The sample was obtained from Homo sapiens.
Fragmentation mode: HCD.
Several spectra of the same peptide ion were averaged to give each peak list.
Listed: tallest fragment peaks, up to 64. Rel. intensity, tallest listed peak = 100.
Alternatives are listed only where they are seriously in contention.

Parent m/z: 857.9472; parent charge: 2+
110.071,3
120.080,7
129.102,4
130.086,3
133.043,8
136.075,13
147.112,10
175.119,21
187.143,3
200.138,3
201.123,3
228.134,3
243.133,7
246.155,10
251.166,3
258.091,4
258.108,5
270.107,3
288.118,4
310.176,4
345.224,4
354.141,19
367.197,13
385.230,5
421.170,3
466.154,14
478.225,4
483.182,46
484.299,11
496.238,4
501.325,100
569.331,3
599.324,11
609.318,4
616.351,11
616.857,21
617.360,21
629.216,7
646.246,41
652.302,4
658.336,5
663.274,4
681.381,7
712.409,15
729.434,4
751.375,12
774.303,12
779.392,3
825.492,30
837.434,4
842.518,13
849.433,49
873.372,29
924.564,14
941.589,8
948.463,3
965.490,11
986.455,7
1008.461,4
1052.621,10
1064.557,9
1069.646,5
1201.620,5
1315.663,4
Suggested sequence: Q[Gln->pyro-Glu]NQEYQVLLDVRAR (0.99)
Modified residues: cyclisation to pyroglutamate on Q1
Formula: C74H119N23O24
Intensity explained: 77%
Bond coverage: 10 of 13
Peak labels:
110.071,3 unknown
120.080,7 unknown
129.102,4 unknown
130.086,3 unknown
133.043,8 unknown
136.075,13 Imm-Y
147.112,10 unknown
175.119,21 y1
187.143,3 unknown
200.138,3 internal QV-CO
201.123,3 unknown
228.134,3 internal QV
243.133,7 unknown
246.155,10 y2
251.166,3 unknown
258.091,4 unknown
258.108,5 internal QE
270.107,3 unknown
288.118,4 unknown
310.176,4 unknown
345.224,4 unknown
354.141,19 b3
367.197,13 unknown
385.230,5 y3-NH3
421.170,3 internal QEY
466.154,14 b4-NH3
478.225,4 unknown
483.182,46 b4
484.299,11 y4-NH3
496.238,4 unknown
501.325,100 y4
569.331,3 unknown
599.324,11 y5-NH3
609.318,4 unknown
616.351,11 y5
616.857,21 y10++
617.360,21 y10++ iso1
629.216,7 b5-NH3
646.246,41 b5
652.302,4 unknown
658.336,5 unknown
663.274,4 unknown
681.381,7 y11++
712.409,15 y6-NH3
729.434,4 y6
751.375,12 unknown
774.303,12 b6
779.392,3 unknown
825.492,30 y7-NH3
837.434,4 unknown
842.518,13 y7
849.433,49 p-NH3++
873.372,29 b7
924.564,14 y8-NH3
941.589,8 y8
948.463,3 unknown
965.490,11 unknown
986.455,7 b8
1008.461,4 unknown
1052.621,10 y9-NH3
1064.557,9 unknown
1069.646,5 y9
1201.620,5 unknown
1315.663,4 unknown